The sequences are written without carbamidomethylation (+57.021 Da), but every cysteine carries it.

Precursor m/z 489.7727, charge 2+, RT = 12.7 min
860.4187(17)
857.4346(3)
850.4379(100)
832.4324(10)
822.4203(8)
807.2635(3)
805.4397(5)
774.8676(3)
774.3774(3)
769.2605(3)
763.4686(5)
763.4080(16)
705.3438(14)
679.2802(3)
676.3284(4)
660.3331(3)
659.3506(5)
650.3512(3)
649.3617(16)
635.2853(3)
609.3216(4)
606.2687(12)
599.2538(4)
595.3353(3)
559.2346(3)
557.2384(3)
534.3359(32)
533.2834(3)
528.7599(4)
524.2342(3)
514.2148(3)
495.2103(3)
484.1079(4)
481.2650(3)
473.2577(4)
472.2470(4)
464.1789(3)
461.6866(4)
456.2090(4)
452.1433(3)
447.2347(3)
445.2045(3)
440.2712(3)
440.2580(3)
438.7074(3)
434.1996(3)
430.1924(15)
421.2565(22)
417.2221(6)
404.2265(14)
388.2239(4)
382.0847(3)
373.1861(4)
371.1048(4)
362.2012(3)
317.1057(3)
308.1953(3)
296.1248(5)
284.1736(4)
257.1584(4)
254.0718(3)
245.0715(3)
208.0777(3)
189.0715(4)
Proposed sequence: KSNDIFVR
ID confidence: very strong, 99%
PTMs: none; Calculated mass: 977.5294 Da; Precursor error: +1.4 ppm; Intensity explained: 55%; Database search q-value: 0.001; Neutral mass: 977.531 Da; Order not shown by the fragments: V7-R8
Fragment matches:
860.4187(17) ?
857.4346(3) ?
850.4379(100) y7
832.4324(10) y7-18
822.4203(8) ?
807.2635(3) ?
805.4397(5) ?
774.8676(3) ?
774.3774(3) ?
769.2605(3) ?
763.4686(5) ?
763.4080(16) y6
705.3438(14) b6
679.2802(3) ?
676.3284(4) ?
660.3331(3) ?
659.3506(5) ?
650.3512(3) ?
649.3617(16) y5
635.2853(3) ?
609.3216(4) ?
606.2687(12) ?
599.2538(4) ?
595.3353(3) ?
559.2346(3) ?
557.2384(3) ?
534.3359(32) y4
533.2834(3) ?
528.7599(4) ?
524.2342(3) ?
514.2148(3) ?
495.2103(3) ?
484.1079(4) ?
481.2650(3) prec-17^2
473.2577(4) ?
472.2470(4) ?
464.1789(3) ?
461.6866(4) ?
456.2090(4) ?
452.1433(3) ?
447.2347(3) ?
445.2045(3) b4
440.2712(3) ?
440.2580(3) ?
438.7074(3) ?
434.1996(3) ?
430.1924(15) int(SNDI)
421.2565(22) y3
417.2221(6) ?
404.2265(14) y3-17
388.2239(4) ?
382.0847(3) ?
373.1861(4) ?
371.1048(4) ?
362.2012(3) ?
317.1057(3) int(SND)
308.1953(3) ?
296.1248(5) ?
284.1736(4) ?
257.1584(4) y2-17
254.0718(3) ?
245.0715(3) ?
208.0777(3) ?
189.0715(4) ?

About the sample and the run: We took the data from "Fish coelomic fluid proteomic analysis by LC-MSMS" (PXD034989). Peptides were generated by digestion with trypsin. The instrument was timsTOF Pro.